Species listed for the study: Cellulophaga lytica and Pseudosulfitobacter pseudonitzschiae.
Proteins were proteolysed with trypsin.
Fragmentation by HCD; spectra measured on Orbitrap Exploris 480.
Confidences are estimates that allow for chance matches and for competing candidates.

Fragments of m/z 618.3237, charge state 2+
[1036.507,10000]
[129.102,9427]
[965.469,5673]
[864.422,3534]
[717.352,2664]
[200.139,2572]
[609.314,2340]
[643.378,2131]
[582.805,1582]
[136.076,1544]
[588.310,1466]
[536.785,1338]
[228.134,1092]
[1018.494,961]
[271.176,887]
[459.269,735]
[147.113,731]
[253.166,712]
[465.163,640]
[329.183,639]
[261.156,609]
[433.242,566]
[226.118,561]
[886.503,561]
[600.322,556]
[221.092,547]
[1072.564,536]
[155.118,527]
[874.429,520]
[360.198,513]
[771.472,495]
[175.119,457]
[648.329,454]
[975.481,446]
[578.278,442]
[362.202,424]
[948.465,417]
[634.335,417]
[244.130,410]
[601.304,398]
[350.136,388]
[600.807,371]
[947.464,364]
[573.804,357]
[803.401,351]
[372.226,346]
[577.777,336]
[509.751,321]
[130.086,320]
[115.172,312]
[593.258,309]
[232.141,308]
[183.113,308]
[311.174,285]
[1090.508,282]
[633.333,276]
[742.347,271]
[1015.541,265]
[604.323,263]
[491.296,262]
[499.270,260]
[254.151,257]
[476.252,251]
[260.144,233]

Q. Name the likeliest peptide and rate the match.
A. AKATFEEVQGR
Probability: 99%

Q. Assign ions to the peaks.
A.
  1036.51 y9
  965.47 y8
  864.42 y7
  717.35 y6
  200.14 b2
  609.31 p-H2O^2
  582.81 y10^2
  588.31 y5
  228.13 VQ internal
  1018.49 y9-H2O
  271.18 b3
  459.27 y4
  253.17 b3-H2O
  360.20 y3
  175.12 y1
  648.33 b6
  948.47 y8-H2O iso1
  947.46 y8-H2O
  573.80 y10-H2O^2
  372.23 b4
  509.75 y9-H2O^2
  232.14 y2
  183.11 b2-NH3
  254.15 b3-NH3

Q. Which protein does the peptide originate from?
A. DNA gyrase subunit A (gyrA, F0RHG5, Cellulophaga lytica), residues 243 to 253.

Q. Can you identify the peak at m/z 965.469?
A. The peak at m/z 965.469 is assigned to y8, which represents the last 8 residues (TFEEVQGR), charge 1+.